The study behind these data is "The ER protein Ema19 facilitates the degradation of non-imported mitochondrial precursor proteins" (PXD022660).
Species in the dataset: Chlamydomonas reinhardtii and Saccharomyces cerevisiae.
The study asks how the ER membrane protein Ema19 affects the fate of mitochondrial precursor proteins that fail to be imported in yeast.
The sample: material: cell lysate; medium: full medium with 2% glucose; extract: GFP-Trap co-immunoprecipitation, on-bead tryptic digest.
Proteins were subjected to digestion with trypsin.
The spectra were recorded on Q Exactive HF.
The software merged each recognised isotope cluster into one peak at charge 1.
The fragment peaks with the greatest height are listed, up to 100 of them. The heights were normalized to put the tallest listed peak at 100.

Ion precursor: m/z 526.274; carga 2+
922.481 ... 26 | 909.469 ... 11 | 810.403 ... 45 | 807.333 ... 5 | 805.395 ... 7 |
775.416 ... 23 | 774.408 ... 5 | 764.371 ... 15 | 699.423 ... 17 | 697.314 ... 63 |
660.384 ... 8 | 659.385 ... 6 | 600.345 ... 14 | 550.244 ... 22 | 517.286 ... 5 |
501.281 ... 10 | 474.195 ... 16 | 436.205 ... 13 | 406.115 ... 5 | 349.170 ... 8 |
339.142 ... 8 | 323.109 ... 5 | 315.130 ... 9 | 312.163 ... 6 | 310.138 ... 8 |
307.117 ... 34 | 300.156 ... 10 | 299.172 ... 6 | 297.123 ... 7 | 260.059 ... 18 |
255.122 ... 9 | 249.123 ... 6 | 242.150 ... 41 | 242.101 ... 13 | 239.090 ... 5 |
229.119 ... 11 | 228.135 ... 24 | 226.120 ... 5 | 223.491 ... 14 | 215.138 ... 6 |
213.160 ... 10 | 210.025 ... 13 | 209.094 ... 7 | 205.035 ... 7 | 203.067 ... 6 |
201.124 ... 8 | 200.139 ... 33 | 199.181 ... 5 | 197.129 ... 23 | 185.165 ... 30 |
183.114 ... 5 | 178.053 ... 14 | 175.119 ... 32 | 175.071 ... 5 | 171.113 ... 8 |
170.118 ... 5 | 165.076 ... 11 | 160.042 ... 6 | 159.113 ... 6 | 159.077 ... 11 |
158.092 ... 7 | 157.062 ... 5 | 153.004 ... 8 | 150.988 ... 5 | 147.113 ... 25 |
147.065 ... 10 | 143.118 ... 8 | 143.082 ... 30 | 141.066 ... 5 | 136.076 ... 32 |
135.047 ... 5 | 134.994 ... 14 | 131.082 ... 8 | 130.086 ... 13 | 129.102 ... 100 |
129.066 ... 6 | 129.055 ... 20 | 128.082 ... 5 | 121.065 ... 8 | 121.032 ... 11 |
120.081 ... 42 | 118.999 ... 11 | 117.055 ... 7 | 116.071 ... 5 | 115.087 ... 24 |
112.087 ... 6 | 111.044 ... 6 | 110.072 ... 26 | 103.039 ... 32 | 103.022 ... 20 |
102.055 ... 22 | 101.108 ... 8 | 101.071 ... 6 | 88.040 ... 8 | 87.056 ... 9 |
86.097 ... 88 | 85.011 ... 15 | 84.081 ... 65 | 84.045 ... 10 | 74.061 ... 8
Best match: AAVIFNSSDK
Estimated confidence: 99%
Organism: Saccharomyces cerevisiae
Precursor neutral mass: 1050.533 Da
Labelled peaks:
ion	m/z
y1	147.11
y3	349.17
y4	436.21
y5	550.24
y6	697.31
y7	810.40
y8	909.47
b2	143.08
b3	242.15
y1-H2O	129.10
y1-NH3	130.09
a2	115.09
immonium K-NH3	84.08
immonium L/I	86.10
immonium N	87.06
immonium D	88.04
immonium K	101.11
immonium F	120.08